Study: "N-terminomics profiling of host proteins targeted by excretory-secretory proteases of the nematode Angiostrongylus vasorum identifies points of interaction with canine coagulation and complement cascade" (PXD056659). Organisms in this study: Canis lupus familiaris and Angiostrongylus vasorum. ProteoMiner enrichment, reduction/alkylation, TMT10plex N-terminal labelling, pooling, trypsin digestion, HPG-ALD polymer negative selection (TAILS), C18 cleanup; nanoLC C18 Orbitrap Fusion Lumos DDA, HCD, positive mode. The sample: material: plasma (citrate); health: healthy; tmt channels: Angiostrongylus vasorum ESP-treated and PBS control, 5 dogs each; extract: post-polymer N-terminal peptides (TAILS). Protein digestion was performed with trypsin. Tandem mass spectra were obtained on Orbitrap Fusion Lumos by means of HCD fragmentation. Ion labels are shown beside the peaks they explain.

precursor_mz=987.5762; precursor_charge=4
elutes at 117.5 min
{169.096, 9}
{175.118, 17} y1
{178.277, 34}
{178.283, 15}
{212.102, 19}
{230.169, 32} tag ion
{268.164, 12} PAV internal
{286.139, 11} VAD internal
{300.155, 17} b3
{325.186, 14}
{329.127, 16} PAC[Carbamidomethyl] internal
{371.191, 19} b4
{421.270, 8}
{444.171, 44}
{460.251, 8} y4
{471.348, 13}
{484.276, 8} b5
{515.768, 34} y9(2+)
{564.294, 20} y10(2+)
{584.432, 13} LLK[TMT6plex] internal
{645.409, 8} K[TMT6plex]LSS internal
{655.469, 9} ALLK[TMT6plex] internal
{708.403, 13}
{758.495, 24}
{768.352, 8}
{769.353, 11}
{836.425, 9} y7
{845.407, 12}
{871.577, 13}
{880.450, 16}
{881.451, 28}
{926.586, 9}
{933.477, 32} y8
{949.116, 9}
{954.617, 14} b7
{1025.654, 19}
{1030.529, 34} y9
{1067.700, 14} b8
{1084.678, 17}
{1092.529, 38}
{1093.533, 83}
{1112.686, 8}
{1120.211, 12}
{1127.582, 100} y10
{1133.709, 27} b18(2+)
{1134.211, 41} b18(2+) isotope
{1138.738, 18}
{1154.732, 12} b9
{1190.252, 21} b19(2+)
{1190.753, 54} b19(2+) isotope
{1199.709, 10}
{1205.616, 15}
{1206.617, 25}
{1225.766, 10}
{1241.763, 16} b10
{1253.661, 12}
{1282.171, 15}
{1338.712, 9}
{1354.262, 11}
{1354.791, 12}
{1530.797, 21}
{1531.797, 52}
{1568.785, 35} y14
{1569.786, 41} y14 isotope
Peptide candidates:
* ADIALLK[TMT6plex]LSSPAVITSK[TMT6plex]VIPAC[Carbamidomethyl]LPPPNYVVADR, probability 90%
PTMs: a TMT 6/10/11-plex tag on K7, a TMT 6/10/11-plex tag on K17 and carbamidomethylation on C22 | Chemical formula: C175[13C]8H306N42[15N]2O49S | Theoretical neutral mass: 3946.2735 Da | Precursor error: +0.6 ppm | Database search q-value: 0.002 | Protein match: Plasminogen (PLG, P80009) | Location: 187-219 | Neutral mass: 3946.276 Da